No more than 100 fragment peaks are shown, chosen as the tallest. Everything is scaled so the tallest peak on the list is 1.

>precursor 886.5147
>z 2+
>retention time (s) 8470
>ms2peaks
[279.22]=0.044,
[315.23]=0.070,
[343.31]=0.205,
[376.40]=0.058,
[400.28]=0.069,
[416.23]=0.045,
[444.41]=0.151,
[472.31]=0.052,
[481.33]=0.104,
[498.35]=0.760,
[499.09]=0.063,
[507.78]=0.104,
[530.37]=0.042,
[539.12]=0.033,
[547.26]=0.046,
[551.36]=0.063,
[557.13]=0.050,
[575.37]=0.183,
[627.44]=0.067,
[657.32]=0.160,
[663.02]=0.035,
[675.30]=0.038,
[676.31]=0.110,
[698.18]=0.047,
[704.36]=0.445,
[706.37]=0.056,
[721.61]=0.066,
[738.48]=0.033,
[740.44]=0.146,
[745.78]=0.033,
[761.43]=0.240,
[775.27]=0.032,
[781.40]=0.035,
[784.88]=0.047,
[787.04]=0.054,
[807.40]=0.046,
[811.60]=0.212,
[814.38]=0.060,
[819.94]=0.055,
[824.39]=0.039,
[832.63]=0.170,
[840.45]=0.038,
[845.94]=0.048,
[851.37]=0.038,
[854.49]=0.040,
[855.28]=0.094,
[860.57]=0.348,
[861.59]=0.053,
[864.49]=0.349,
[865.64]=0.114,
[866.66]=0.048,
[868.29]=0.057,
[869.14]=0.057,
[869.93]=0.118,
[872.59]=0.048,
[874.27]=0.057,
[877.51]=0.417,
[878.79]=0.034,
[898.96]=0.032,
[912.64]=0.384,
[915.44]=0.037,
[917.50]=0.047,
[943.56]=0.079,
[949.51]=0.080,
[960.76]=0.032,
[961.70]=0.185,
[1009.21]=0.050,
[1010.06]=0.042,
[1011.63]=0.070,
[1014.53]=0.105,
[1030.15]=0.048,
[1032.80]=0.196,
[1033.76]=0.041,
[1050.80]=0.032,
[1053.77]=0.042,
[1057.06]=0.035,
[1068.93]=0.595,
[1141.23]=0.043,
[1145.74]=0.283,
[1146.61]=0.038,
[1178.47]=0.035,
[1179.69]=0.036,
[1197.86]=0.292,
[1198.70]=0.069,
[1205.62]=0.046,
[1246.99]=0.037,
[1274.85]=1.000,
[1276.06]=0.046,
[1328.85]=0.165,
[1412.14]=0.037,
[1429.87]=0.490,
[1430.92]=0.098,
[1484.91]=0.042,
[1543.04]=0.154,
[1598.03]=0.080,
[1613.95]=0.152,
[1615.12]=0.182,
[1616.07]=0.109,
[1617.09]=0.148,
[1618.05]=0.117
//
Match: [TMT6plex]-LTMEGVTALEPILR
Confidence in the match: 0.99
Modified residues: a TMT 6/10/11-plex tag on the N-terminus; Explained intensity: 65%; Bond coverage: 12 of 13
Explained peaks: {"a1": 315.23, "b1": 343.31, "b2": 444.41, "y4-NH3": 481.33, "y4": 498.35, "b3": 575.37, "y5": 627.44, "a4": 676.31, "b4": 704.36, "y6": 740.44, "b5": 761.43, "y7": 811.60, "a6": 832.63, "b6": 860.57, "b6 13C": 861.59, "precursor-H2O^2": 877.51, "y8": 912.64, "b7-H2O": 943.56, "b7": 961.70, "y9": 1011.63, "b8-H2O": 1014.53, "b8": 1032.80, "b8 13C": 1033.76, "y10-H2O": 1050.80, "y10": 1068.93, "b9": 1145.74, "b9 13C": 1146.61, "y11-H2O": 1179.69, "y11": 1197.86, "y11 13C": 1198.70, "b10": 1274.85, "y12": 1328.85, "y13": 1429.87, "y13 13C": 1430.92, "b12": 1484.91, "b13": 1598.03}

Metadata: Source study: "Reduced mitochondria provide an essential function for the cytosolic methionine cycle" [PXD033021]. organism=Paratrimastix pyriformis. The sample: material: cells; tmt channels: differential centrifugation subcellular fractions (LOPIT). The enzyme used for digestion was trypsin. Fragmentation by CID; spectra measured on Orbitrap Fusion. Low-resolution MS/MS; allow 0.5 m/z on fragment masses.